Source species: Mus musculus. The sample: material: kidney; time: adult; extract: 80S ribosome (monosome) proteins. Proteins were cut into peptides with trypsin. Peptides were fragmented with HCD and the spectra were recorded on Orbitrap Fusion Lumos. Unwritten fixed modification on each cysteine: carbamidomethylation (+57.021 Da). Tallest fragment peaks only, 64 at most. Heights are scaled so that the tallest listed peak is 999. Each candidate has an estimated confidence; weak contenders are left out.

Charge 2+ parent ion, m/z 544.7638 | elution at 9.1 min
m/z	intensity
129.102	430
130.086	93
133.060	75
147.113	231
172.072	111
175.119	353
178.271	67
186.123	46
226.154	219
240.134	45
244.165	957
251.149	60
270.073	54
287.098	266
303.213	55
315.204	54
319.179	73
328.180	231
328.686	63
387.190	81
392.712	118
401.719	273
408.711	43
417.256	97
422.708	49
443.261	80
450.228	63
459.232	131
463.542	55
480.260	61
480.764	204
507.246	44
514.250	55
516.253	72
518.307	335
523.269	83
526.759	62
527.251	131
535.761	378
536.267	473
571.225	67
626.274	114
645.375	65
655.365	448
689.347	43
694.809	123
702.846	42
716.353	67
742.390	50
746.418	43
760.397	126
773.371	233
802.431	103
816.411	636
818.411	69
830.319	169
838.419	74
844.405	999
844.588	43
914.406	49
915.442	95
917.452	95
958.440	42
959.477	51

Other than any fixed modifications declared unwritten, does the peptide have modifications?
No.

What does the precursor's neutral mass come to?
Result 1087.513 Da; calc: (m/z − 1.00728) × 2.

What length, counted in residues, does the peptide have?
Residues: 9.

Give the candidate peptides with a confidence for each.
GNDFHTNKR
How sure: confident

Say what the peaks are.
175.119 y1; 303.213 y2; 417.256 y3; 518.307 y4; 655.365 y5; 802.431 y6; 401.719 y6^2+; 917.452 y7; 459.232 y7^2+; 516.253 y8^2+; 172.072 b2; 287.098 b3; 571.225 b5; 914.406 b8; 319.179 y5-H2O^2+; 392.712 y6-H2O^2+; 450.228 y7-H2O^2+; 507.246 y8-H2O^2+; 270.073 b3-NH3; 535.761 prec-H2O^2+; 536.267 prec-H2O^2+ isotope

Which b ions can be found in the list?
b2, b3, b5 and b8.

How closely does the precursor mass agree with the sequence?
m/z (calc) = 544.7652; error = -2.6 ppm.

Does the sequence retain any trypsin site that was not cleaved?
The chain stayed uncut after K8, which makes 1.